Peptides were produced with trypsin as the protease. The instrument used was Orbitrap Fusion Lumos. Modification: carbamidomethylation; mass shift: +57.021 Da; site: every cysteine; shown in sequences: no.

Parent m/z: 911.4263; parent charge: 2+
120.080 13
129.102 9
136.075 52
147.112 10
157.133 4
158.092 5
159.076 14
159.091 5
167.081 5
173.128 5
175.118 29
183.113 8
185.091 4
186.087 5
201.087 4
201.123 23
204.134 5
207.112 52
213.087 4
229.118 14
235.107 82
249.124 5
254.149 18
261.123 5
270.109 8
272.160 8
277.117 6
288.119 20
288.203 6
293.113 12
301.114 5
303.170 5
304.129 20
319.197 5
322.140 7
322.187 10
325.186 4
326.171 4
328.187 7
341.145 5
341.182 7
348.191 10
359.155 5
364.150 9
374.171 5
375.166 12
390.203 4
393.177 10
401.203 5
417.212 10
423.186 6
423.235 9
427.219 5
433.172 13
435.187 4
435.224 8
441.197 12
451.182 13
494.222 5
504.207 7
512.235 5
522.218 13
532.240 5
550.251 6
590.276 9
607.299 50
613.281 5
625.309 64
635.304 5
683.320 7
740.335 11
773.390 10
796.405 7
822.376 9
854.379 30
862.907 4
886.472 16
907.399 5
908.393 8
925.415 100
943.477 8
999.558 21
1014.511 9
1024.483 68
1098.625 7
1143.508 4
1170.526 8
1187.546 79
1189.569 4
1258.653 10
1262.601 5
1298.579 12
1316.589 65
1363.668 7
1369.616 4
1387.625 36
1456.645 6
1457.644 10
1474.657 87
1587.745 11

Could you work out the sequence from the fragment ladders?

A neutral mass of 1820.838 Da follows from the precursor at m/z 911.4263 with charge 2+.

y series, C-terminal end first, starting from the mass of water plus a proton (19.018):
y1 175.118: +156.100 = R
y2 322.187: +147.069 = F
y3 423.235: +101.048 = T
y ion 625.309: +202.074 = a gap (could be A + M, or D + S, in either order)
y ion 740.335: +115.026 = D
y ion 854.379: +114.044 = N
y ion 925.415: +71.036 = A
y ion 1024.483: +99.068 = V
y ion 1187.546: +163.063 = Y
y ion 1316.589: +129.043 = E
y ion 1387.625: +71.036 = A
y ion 1474.657: +87.032 = S
y ion 1587.745: +113.088 = L/I
What is left from the last y ion to MH+: 234.10 = a gap (could be A + Y, or F + S, or H + P, in either order)

The b series is read from the N-terminus and starts from a proton (1.007):
b2 235.107: +234.100 = a gap (could be A + Y, or F + S, or H + P, in either order)
b3 348.191: +113.084 = L/I
b4 435.224: +87.033 = S
b6 635.304: +200.080 = a gap (could be A + E, in either order)

That gives <234.100>LSAEYVAND<202.074>TFR; these steps do not settle the rest. L stands for leucine or isoleucine, which have the same mass.

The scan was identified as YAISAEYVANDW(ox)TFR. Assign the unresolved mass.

234.100 = YA (calculated 234.100)
202.074 = W(ox) (calculated 202.074)
Calculated mass 1820.837 Da; observed 1820.838 Da.

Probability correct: 0.90
Peaks accounted for: 925.415 [y7], 1474.657 [y12], 235.107 [b2], 1187.546 [y9], 1024.483 [y8], 1316.589 [y10], 625.309 [y4], 207.112 [a2], 136.075 [imm(Y)], 607.299 [y4-H2O], 1387.625 [y11], 854.379 [y6], 175.118 [y1], 201.123 [int(IS)], 288.119 [int(SAE)], 304.129 [int(W(ox)T)], 254.149 [int(AIS-H2O)], 159.076 [int(SA)], 451.182 [int(SAEY)], 120.080 [imm(F)], 1298.579 [y10-H2O], 293.113 [int(EY)], 1587.745 [y13], 740.335 [y5], 348.191 [b3], 322.187 [y2], 417.212 [b4-H2O], 1457.644 [y12-H2O iso1], 364.150 [int(AEY)], 423.235 [y3], 272.160 [int(AIS)], 183.113 [int(IS-H2O)], 1170.526 [y9-NH3], 908.393 [y7-NH3], 435.224 [b4], 270.109 [int(SAE-H2O)], 1456.645 [y12-H2O], 186.087 [int(AN)], 301.114 [int(AND)], 158.092 [y1-NH3], 635.304 [b6], 249.124 [int(TF)], 401.203 [int(ISAE)], 907.399 [y7-H2O], 173.128 [int(IS-CO)], 159.091 [imm(W)], 201.087 [int(AE)], 1369.616 [y11-H2O]